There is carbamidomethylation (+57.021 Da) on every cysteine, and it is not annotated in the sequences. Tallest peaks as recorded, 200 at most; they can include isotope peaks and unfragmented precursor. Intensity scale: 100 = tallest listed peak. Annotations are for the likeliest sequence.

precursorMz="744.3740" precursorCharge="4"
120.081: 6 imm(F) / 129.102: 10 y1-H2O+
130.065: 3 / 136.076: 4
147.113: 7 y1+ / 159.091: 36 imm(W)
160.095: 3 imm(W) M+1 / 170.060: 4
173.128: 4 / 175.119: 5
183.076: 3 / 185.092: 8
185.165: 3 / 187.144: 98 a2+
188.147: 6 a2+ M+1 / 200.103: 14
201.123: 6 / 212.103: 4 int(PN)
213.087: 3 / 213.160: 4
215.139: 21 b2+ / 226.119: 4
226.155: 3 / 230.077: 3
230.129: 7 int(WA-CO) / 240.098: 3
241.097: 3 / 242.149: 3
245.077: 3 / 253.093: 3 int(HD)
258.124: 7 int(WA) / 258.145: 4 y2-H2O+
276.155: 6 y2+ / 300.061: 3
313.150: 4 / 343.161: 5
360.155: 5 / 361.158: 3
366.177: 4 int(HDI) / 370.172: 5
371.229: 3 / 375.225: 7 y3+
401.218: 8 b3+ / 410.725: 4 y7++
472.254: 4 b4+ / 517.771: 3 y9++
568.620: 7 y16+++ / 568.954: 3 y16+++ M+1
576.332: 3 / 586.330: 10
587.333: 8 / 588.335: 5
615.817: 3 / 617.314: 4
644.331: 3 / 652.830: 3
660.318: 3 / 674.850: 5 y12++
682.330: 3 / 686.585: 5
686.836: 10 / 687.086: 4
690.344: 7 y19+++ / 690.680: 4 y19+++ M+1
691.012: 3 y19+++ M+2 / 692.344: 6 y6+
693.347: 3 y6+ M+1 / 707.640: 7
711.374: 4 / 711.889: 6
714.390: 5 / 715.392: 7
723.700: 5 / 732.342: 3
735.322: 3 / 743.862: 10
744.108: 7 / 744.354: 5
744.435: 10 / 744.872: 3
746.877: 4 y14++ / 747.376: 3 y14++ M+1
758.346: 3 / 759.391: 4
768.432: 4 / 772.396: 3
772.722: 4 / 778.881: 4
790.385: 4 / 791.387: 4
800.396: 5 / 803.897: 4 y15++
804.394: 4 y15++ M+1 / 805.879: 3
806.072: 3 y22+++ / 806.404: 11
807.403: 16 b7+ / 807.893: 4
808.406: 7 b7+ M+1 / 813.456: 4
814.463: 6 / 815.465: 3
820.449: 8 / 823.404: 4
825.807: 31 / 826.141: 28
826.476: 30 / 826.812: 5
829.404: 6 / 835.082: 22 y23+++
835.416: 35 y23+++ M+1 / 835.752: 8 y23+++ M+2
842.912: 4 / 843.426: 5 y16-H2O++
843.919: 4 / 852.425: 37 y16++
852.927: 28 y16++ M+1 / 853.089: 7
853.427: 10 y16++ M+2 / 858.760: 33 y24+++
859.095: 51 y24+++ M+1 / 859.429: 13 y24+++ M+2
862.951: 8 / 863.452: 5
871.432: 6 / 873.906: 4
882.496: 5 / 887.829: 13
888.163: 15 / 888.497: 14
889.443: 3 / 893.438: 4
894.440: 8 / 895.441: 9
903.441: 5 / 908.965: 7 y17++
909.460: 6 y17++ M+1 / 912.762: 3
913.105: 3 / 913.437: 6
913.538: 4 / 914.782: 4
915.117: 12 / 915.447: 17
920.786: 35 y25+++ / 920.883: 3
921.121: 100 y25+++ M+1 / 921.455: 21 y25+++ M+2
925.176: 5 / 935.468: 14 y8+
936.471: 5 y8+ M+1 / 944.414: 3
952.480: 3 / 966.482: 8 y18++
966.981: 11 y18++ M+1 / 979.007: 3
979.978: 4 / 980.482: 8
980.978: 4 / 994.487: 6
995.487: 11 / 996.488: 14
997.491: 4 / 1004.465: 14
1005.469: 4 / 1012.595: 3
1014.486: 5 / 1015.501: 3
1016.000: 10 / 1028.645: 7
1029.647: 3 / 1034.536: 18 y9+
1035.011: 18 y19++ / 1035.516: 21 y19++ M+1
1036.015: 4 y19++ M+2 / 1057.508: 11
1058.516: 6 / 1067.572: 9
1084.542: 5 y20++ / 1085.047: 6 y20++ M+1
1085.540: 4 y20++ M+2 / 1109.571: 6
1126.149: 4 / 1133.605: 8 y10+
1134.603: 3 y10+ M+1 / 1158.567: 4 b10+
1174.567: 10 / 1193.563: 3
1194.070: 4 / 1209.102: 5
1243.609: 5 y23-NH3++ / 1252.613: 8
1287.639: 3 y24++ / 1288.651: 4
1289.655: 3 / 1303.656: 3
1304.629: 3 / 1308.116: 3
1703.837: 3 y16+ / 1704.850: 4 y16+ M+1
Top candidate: TLWASTFVHDIPNGSSQVVDKTTDVEK (secure)
Modifications: none | Precursor error: -1.7 ppm | Intensity explained: 53% | Backbone bonds with an ion: 20 of 26 | Protein's organism: Homo sapiens | Precursor neutral mass: 2973.467 Da

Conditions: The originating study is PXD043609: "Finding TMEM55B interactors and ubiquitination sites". Origin (species): Homo sapiens. Conditions of this sample: strain: U2OS; material: cells; genotype: overexpression of TMEM55B-GFP; extract: GFP immunoprecipitation, gel bands. Proteolytic enzyme: trypsin. Data were collected with HCD fragmentation on Orbitrap Fusion Lumos.